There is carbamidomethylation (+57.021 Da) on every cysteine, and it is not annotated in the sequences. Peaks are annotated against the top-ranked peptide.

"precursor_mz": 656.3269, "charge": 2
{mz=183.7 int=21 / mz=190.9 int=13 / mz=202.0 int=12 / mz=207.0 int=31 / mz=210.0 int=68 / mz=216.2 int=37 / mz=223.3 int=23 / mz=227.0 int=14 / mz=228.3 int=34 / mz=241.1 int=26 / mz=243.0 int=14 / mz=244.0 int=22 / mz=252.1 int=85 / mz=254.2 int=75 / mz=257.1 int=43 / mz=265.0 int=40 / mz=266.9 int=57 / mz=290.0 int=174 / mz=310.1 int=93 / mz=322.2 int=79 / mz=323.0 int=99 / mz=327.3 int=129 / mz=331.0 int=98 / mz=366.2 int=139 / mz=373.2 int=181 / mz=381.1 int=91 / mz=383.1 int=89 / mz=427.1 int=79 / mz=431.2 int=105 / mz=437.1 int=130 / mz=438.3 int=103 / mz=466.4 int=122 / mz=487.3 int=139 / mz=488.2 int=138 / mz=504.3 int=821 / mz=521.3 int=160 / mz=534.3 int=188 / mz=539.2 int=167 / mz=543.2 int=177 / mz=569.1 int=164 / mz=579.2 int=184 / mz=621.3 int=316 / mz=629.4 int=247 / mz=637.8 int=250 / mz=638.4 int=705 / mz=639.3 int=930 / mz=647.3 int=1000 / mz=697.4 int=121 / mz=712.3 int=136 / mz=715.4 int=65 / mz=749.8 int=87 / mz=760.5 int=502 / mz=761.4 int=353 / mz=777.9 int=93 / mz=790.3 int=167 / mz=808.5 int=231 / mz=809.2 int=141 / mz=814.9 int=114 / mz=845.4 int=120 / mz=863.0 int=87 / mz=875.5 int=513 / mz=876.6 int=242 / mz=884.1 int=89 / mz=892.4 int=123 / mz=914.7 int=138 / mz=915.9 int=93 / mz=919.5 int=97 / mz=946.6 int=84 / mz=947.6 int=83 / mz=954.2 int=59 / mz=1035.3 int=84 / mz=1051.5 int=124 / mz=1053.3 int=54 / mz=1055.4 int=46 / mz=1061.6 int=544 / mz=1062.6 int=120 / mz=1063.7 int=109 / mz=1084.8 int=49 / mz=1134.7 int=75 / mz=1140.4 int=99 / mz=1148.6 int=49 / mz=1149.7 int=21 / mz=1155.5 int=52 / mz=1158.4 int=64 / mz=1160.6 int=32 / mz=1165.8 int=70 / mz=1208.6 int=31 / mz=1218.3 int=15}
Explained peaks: 504.3 = y4 | 760.5 = y6 | 381.1 = y6²⁺ | 875.5 = y7 | 946.6 = y8 | 1061.6 = y9 | 1148.6 = y10 | 366.2 = b3 | 437.1 = b4 | 808.5 = b7 | 1165.8 = b10 | 487.3 = y4-NH3 | 629.4 = y5-H2O | 534.3 = b5-H2O | 790.3 = b7-H2O | 223.3 = a2 | 876.6 = y7 13C | 1062.6 = y9 13C | 1149.7 = y10 13C
Interpretation: YSDADIE(me)PFLK
Estimated probability: 90%
Chemical formula: C61H90N12O20
Monoisotopic mass: 1310.6394 Da
Precursor error: -0.1 ppm
Bonds covered: 7 of 10
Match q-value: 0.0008
Protein: Cytoskeleton-associated protein 5 (CKAP5, Q14008)
Protein positions: 1860-1870
Protein's organism: Homo sapiens
Order not fixed by the main ion series: I6-E7, P8-L10

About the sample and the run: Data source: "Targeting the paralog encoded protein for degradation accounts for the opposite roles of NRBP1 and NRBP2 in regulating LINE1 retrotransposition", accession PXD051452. The analysed material came from Homo sapiens. enzyme=trypsin. The fragment scans are low resolution (about ±0.5 m/z).